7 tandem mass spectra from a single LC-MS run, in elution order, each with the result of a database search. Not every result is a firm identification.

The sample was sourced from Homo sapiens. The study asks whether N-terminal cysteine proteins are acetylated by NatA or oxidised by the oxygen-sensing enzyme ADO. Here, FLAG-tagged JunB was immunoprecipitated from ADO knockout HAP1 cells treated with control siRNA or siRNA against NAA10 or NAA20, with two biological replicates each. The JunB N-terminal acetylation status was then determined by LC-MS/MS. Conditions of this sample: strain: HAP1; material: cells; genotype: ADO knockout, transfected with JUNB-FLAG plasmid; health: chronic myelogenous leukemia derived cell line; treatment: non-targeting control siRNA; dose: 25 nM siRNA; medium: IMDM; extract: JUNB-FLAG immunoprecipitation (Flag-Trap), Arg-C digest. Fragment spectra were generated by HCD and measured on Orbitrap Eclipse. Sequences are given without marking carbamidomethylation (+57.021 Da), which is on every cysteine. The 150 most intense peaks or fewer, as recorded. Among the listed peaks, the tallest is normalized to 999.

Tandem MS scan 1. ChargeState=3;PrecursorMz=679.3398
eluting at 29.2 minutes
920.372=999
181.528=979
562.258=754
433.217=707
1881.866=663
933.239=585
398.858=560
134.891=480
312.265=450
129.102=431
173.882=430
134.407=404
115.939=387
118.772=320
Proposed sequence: AKLKAIEQSFDQDESGNR (confidence 0.60)
Peak annotations: 433.217 = y4, 562.258 = y5, 920.372 = y8

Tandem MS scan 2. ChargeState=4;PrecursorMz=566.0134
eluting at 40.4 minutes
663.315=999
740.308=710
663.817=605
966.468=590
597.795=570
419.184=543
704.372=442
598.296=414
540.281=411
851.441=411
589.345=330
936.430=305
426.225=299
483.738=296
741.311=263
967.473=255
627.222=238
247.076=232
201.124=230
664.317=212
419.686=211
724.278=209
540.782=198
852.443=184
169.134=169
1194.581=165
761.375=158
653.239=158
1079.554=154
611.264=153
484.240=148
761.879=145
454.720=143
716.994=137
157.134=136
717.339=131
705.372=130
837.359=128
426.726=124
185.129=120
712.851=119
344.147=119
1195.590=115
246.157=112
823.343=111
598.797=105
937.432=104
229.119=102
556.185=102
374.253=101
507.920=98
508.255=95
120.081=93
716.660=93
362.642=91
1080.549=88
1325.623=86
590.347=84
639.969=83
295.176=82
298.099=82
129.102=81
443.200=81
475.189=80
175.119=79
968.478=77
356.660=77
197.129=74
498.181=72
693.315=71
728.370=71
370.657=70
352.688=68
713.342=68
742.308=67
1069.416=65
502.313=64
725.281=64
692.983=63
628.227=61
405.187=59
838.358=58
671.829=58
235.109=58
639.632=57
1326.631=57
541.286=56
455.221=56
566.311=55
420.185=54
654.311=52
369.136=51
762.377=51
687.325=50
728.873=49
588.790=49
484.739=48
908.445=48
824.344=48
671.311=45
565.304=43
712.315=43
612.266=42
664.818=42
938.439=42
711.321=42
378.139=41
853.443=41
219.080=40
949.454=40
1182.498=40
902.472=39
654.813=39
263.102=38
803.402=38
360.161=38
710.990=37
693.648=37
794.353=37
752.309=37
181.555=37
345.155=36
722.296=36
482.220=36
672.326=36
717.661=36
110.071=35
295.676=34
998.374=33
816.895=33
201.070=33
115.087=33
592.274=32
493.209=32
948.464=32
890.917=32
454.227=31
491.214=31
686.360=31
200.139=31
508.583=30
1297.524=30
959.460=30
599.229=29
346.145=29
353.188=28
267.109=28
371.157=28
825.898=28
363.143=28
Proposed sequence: IACHEEPVMDLDFDSQKAR (confidence 0.99)
Backbone bonds with an ion: 18 of 18; Protein's organism: Homo sapiens; Stretches of unproven order: none
Peak annotations: 110.071 = imm H, 120.081 = imm F, 157.134 = a2, 169.134 = PV-CO internal, 175.119 = y1, 185.129 = b2, 197.129 = PV internal, 200.139 = KA internal, 201.124 = DL-CO internal, 219.080 = MD-CO internal, 229.119 = DL internal, 235.109 = DF-CO internal, 246.157 = y2, 247.076 = MD internal, 263.102 = DF internal, 267.109 = HE internal, 295.176 = y5(2+), 295.676 = y5(2+) M+1, 298.099 = CH internal, 344.147 = DLD internal, 346.145 = VMD internal, 352.688 = y6(2+), 353.188 = y6(2+) M+1, 360.161 = MDL internal, 369.136 = ACH internal, 370.657 = b6(2+), 371.157 = b6(2+) M+1, 374.253 = y3, 419.184 = b7(2+), 419.686 = b7(2+) M+1, 420.185 = b7(2+) M+2, 426.225 = y7(2+), 426.726 = y7(2+) M+1, 443.200 = PVMD internal, 454.227 = a4, 475.189 = MDLD internal, 482.220 = b4, 483.738 = y8(2+), 484.240 = y8(2+) M+1, 484.739 = y8(2+) M+2, 491.214 = DLDF internal, 493.209 = HEEP internal, 498.181 = ACHE internal, 502.313 = y4, 507.920 = y13(3+), 508.255 = y13(3+) M+1, 540.281 = y9(2+), 540.782 = y9(2+) M+1, 541.286 = y9(2+) M+2, 556.185 = CHEE internal, 588.790 = y10-H2O(2+), 589.345 = y5, 590.347 = y5 M+1, 597.795 = y10(2+), 598.296 = y10(2+) M+1, 598.797 = y10(2+) M+2, 611.264 = b5, 612.266 = b5 M+1, 639.632 = y16(3+), 639.969 = y16(3+) M+1, 654.311 = y11-H2O(2+), 654.813 = y11-H2O(2+) M+1, 663.315 = y11(2+), 663.817 = y11(2+) M+1, 664.317 = y11(2+) M+2, 664.818 = y11(2+) M+3, 671.311 = PVMDLD internal, 686.360 = y6-H2O, 692.983 = y17(3+), 693.315 = y17(3+) M+1, 693.648 = y17(3+) M+2, 704.372 = y6, 705.372 = y6 M+1, 712.315 = a6, 712.851 = y12(2+), 716.660 = y18(3+), 716.994 = y18(3+) M+1, 722.296 = b6-H2O, 740.308 = b6, 741.311 = b6 M+1, 761.375 = y13(2+), 761.879 = y13(2+) M+1, 762.377 = y13(2+) M+2, 816.895 = y14-H2O(2+), 825.898 = y14(2+), 837.359 = b7, 838.358 = b7 M+1, 851.441 = y7, 852.443 = y7 M+1, 853.443 = y7 M+2, 936.430 = b8, 937.432 = b8 M+1, 938.439 = b8 M+2, 948.464 = y8-H2O, 966.468 = y8, 967.473 = y8 M+1, 968.478 = y8 M+2, 1079.554 = y9, 1080.549 = y9 M+1, 1182.498 = b10, 1194.581 = y10, 1195.590 = y10 M+1, 1325.623 = y11, 1326.631 = y11 M+1

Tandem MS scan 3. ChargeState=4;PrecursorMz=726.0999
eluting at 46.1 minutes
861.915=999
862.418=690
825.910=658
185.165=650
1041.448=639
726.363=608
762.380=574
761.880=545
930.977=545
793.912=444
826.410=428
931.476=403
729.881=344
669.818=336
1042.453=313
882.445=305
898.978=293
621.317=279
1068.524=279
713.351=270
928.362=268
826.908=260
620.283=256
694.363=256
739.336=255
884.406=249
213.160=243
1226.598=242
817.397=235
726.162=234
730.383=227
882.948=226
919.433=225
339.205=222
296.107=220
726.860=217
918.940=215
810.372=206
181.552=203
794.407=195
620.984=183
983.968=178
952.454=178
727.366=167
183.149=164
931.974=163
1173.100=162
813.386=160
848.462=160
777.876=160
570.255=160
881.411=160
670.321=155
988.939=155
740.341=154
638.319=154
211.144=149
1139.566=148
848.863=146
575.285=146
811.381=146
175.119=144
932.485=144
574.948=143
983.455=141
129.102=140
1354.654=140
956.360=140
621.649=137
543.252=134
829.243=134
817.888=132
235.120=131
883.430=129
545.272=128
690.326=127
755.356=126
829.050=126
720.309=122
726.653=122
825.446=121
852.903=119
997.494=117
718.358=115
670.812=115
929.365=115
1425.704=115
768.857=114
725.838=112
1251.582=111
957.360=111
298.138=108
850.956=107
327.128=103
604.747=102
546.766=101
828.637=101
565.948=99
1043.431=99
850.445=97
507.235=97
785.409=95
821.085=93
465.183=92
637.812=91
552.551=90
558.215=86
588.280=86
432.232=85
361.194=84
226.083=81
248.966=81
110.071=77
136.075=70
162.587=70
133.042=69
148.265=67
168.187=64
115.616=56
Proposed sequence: CYPHPGSELPLQALVM(+15.99)GEGTCEKRR (confidence 0.90)
Backbone bonds with an ion: 10 of 24; Protein's organism: Homo sapiens; Stretches of unproven order: C1-H4, P5-E8, A13-L14, G17-R24
Peak annotations: 110.071 = imm H, 133.042 = a1, 136.075 = imm Y, 175.119 = y1, 296.107 = a2, 339.205 = PLQ internal, 546.766 = y9(2+), 558.215 = b4, 620.283 = y10(2+), 620.984 = y16(3+), 621.317 = y16(3+) M+1, 621.649 = y16(3+) M+2, 669.818 = y11(2+), 670.321 = y11(2+) M+1, 690.326 = b12(2+), 729.881 = y13-CH4SO(2+), 730.383 = y13-CH4SO(2+) M+1, 761.880 = y13(2+), 762.380 = y13(2+) M+1, 793.912 = y14-CH4SO(2+), 794.407 = y14-CH4SO(2+) M+1, 817.397 = y14-NH3(2+), 825.910 = y14(2+), 826.410 = y14(2+) M+1, 826.908 = y14(2+) M+2, 850.445 = y15-CH4SO(2+), 882.445 = y15(2+), 882.948 = y15(2+) M+1, 898.978 = y16-CH4SO(2+), 928.362 = b8, 929.365 = b8 M+1, 930.977 = y16(2+), 931.476 = y16(2+) M+1, 931.974 = y16(2+) M+2, 1041.448 = b9, 1042.453 = b9 M+1, 1251.582 = b11
Likely also present: VIENPAEAQSAALEEGHAWR (3+, m/z 726.69): 213.160 = b2, 755.356 = y6, 884.406 = y7, 1068.524 = y9, 1139.566 = y10, 1226.598 = y11, 1354.654 = y12

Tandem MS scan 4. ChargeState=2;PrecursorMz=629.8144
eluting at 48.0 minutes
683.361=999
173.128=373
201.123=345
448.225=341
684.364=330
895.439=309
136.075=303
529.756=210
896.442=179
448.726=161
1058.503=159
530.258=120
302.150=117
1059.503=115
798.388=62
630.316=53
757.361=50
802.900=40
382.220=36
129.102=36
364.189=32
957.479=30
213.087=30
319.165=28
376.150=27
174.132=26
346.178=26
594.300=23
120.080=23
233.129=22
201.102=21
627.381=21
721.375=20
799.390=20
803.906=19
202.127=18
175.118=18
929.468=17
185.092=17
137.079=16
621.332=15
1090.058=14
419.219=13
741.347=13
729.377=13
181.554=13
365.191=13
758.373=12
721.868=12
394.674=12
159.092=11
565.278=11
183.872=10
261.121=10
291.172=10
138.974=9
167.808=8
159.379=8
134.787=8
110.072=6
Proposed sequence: TVYPDPRGAPW (confidence 0.98)
Backbone bonds with an ion: 5 of 10; Protein's organism: Homo sapiens; Stretches of unproven order: T1-V2, P6-A9, P10-W11
Peak annotations: 136.075 = imm Y, 137.079 = imm Y M+1, 159.092 = imm W, 173.128 = a2, 174.132 = a2 M+1, 185.092 = PD-CO internal, 201.123 = b2, 202.127 = b2 M+1, 213.087 = PD internal, 233.129 = YP-CO internal, 261.121 = YP internal, 302.150 = y2, 346.178 = b3-H2O, 364.189 = b3, 365.191 = b3 M+1, 376.150 = YPD internal, 382.220 = PRGA internal, 448.225 = y8(2+), 448.726 = y8(2+) M+1, 529.756 = y9(2+), 530.258 = y9(2+) M+1, 594.300 = PDPRGA internal, 683.361 = y6, 684.364 = y6 M+1, 798.388 = y7, 799.390 = y7 M+1, 895.439 = y8, 896.442 = y8 M+1, 957.479 = b9, 1058.503 = y9, 1059.503 = y9 M+1

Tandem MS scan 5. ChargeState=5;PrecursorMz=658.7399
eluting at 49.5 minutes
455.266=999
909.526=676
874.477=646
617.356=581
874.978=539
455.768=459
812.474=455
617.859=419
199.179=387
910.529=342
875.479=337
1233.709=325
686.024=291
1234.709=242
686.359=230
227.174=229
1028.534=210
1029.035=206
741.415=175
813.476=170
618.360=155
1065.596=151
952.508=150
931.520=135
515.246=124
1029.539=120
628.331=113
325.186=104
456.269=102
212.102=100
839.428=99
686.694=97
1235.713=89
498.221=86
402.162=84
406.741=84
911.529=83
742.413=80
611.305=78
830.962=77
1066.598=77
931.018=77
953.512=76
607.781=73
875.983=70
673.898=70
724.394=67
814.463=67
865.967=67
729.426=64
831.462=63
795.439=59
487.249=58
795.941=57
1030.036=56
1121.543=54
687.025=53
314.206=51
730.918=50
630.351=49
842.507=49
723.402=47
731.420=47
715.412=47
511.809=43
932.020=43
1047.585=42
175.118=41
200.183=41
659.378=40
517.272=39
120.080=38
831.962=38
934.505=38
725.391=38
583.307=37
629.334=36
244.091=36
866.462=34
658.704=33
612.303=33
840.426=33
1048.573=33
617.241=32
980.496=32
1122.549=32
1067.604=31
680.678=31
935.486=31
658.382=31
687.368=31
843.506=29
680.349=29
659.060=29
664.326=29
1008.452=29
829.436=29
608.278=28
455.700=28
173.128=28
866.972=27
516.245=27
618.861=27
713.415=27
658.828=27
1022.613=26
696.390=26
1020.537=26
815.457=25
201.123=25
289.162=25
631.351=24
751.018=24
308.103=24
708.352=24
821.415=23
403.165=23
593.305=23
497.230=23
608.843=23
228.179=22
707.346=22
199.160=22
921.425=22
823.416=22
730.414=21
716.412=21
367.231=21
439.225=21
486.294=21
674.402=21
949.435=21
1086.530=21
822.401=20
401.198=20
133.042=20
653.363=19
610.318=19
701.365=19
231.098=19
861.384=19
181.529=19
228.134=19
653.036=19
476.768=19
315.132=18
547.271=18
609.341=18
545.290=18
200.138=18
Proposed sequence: LSTGREAVCFIPGEGHTLQEHQIVLVEGGR (confidence 0.90)
Backbone bonds with an ion: 9 of 29; Protein's organism: Homo sapiens; Stretches of unproven order: L1-S2, T3-F10, P12-Q22, V26-E27
Peak annotations: 120.080 = imm F, 133.042 = imm C(cam), 173.128 = a2, 175.118 = y1, 201.123 = b2, 289.162 = y3, 517.272 = y5, 610.318 = y11-NH3(2+), 630.351 = y6, 631.351 = y6 M+1, 686.024 = y19(3+), 686.359 = y19(3+) M+1, 686.694 = y19(3+) M+2, 687.025 = y19(3+) M+3, 729.426 = y7, 842.507 = y8, 843.506 = y8 M+1, 1028.534 = y19(2+), 1029.035 = y19(2+) M+1, 1029.539 = y19(2+) M+2, 1030.036 = y19(2+) M+3, 1121.543 = b10, 1122.549 = b10 M+1
Likely also present: ILSAENIPNLPPGGGLAGKR (3+, m/z 658.71): 227.174 = b2, 314.206 = b3, 628.331 = b6, 741.415 = b7, 812.474 = y9, 909.526 = y10, 952.508 = b9, 1022.613 = y11, 1065.596 = b10, 1233.709 = y13

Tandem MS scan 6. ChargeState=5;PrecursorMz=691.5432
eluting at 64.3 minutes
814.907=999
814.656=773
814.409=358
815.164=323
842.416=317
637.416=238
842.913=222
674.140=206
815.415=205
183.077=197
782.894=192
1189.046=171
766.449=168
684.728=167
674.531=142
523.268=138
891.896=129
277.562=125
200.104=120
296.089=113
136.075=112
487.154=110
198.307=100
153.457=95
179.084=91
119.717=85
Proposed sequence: AQEEAEAEERRLQEQEELENYIEHVLLR (confidence 0.60)
Peak annotations: 136.075 = imm Y, 183.077 = b2-NH3, 200.104 = b2, 637.416 = y5, 766.449 = y6

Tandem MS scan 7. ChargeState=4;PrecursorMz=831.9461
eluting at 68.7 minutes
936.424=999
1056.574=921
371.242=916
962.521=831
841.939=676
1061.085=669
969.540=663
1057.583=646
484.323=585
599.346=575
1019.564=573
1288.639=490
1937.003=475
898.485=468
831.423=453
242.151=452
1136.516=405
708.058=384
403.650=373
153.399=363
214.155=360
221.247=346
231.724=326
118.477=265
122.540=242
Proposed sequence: QLNEAHKSLNFVSTLLQITMSEQLDLPVR (confidence 0.90)
Backbone bonds with an ion: 10 of 28; Protein's organism: Homo sapiens; Stretches of unproven order: Q1-L2, N3-L15, T19-M20, E22-L24, P27-R29
Peak annotations: 214.155 = a2, 242.151 = b2, 371.242 = y3, 484.323 = y4, 599.346 = y5, 841.939 = b15(2+), 898.485 = b16(2+), 962.521 = b17(2+), 969.540 = y8, 1056.574 = y9, 1057.583 = y9 M+1, 1061.085 = b19-NH3(2+), 1288.639 = y11